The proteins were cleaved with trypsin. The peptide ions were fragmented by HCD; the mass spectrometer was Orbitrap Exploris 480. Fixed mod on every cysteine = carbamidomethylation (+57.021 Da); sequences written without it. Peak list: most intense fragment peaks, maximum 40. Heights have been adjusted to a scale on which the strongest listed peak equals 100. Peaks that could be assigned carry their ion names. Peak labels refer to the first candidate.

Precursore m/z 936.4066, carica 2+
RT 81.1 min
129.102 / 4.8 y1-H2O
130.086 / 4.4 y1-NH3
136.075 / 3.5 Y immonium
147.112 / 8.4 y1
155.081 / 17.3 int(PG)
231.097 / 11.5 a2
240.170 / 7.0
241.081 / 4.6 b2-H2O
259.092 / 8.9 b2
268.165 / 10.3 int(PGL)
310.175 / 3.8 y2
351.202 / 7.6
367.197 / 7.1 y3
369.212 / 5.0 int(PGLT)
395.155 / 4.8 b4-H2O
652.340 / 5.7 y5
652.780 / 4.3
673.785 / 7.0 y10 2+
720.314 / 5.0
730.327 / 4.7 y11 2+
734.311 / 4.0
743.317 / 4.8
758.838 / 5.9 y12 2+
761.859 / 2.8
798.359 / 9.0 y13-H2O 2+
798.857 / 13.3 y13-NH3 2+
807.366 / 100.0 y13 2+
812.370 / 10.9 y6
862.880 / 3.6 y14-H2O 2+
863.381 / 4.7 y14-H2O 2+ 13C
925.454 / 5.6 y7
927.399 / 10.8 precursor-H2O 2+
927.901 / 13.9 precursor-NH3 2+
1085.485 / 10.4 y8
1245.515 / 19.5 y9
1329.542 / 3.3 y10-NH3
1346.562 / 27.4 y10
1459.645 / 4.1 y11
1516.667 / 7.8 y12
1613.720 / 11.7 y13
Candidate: EEPGLTCCICREGYK
Assignment confidence: almost certain, 99%
Molecular formula: C76H122N22O27S3; Mass error: -1.4 ppm; Matched intensity: 91%; Observed mass: 1870.799 Da